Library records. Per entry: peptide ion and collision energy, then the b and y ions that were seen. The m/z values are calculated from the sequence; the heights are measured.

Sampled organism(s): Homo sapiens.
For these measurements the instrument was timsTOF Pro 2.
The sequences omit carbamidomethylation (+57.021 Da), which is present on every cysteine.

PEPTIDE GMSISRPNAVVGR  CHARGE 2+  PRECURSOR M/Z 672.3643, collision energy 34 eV
276.101 100 b3
501.314 58 y5
615.357 95 y6
632.318 79 b6
712.410 68 y7
1013.520 76 b10
1112.588 82 b11
1169.609 71 b12

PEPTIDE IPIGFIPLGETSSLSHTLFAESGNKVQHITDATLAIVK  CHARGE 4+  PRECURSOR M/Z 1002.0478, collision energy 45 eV
528.318 96 b5
641.402 19 b6
655.377 54 y12^2
998.047 83 y19^2
1006.049 100 b19^2
1247.177 20 y23^2
1408.816 70 y13

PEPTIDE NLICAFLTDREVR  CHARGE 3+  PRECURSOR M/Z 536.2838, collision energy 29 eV
274.187 37 y2
280.169 57 y4^2
341.218 21 b3
388.206 8 y6^2
403.230 11 y3
444.749 21 y7^2
518.283 74 y8^2
553.801 66 y9^2
559.331 21 y4
633.817 80 y10^2
690.359 100 y11^2

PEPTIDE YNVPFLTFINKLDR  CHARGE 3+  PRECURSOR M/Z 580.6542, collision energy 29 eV
278.114 86 b2
403.230 42 y3
503.788 66 y8^2
560.330 47 y9^2
633.864 98 y10^2
645.368 66 y5
682.390 90 y11^2
731.924 53 y12^2
734.387 17 b6
758.452 47 y6
905.520 58 y7
1006.568 100 y8
1119.652 44 y9
1363.773 37 y11

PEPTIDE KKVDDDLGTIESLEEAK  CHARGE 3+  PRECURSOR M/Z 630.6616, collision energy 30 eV
347.193 24 y3
407.719 33 b7^2
471.293 10 b4
476.235 10 y4
486.753 84 b9^2
510.266 100 y9^2
543.295 28 b10^2
586.320 47 b5
589.319 50 y5
676.351 53 y6
701.346 32 b6
772.396 10 b14^2
805.394 65 y7
814.430 24 b7
871.452 23 b8
918.478 48 y8
972.500 35 b9
1019.526 51 y9
1076.547 44 y10
1085.584 40 b10
1301.658 10 b12

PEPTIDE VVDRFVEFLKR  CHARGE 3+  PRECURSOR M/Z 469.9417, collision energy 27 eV
235.640 20 b4^2
303.214 36 y2
416.298 32 y3
470.272 17 b4
547.827 21 y8^2
553.306 15 b9^2
563.366 44 y4
605.341 46 y9^2
617.341 7 b5
617.353 35 b10^2
654.875 100 y10^2
692.409 44 y5
716.409 7 b6
791.477 9 y6
845.452 15 b7
938.546 7 y7

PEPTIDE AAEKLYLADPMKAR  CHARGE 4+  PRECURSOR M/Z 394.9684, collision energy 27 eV
272.124 100 b3
374.251 39 y3
505.292 39 y4
513.303 91 b5
602.344 73 y5

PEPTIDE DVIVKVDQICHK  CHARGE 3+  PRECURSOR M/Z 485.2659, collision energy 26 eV
427.255 77 b4
444.202 43 y3
450.224 57 y7^2
514.271 49 y8^2
555.350 92 b5
557.286 72 y4
563.805 23 y9^2
620.348 74 y10^2
685.345 23 y5
800.372 43 y6
899.440 87 y7
1027.535 100 y8

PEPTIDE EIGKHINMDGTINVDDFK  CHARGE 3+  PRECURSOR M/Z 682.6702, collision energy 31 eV
294.181 51 y2
396.722 61 b7^2
409.208 54 y3
425.719 34 y7^2
519.755 51 b9^2
524.235 26 y4
548.266 11 b10^2
565.309 29 b5
598.790 29 b11^2
623.304 42 y5
678.393 32 b6
712.354 28 b13^2
737.346 100 y6
741.351 11 y13^2
792.436 26 b7
819.401 54 b15^2
850.430 70 y7
876.915 73 b16^2
902.438 65 y16^2
951.478 11 y8
958.980 12 y17^2
1008.500 55 y9
1123.527 43 y10
1254.567 12 y11
1309.657 35 b12

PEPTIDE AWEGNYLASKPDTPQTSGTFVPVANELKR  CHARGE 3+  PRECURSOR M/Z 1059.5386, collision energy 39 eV
463.775 34 y8^2
545.341 49 y4
721.294 30 b6
730.421 41 y6
829.489 54 y7
922.997 25 y17^2
926.542 25 y8
952.445 41 b18^2
1025.610 27 y9
1029.037 28 y19^2
1076.503 34 b20^2
1126.037 100 b21^2
1136.600 43 y21^2
1172.119 28 y22^2
1172.679 12 y10
1332.622 29 b12
1367.214 51 y25^2

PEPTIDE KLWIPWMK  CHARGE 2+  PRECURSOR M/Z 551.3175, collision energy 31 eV
147.113 36 y1
278.153 50 y2
428.266 18 b3
464.233 28 y3
541.350 83 b4
561.285 100 y4
638.402 37 b5
674.369 68 y5
824.482 13 b6
860.449 16 y6
955.522 41 b7

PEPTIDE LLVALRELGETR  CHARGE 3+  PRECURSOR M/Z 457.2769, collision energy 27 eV
276.167 16 y2
397.281 38 b4
430.733 21 y7^2
462.231 23 y4
487.275 41 y8^2
522.793 54 y9^2
572.328 100 y10^2
575.315 6 y5
628.870 12 y11^2
704.357 25 y6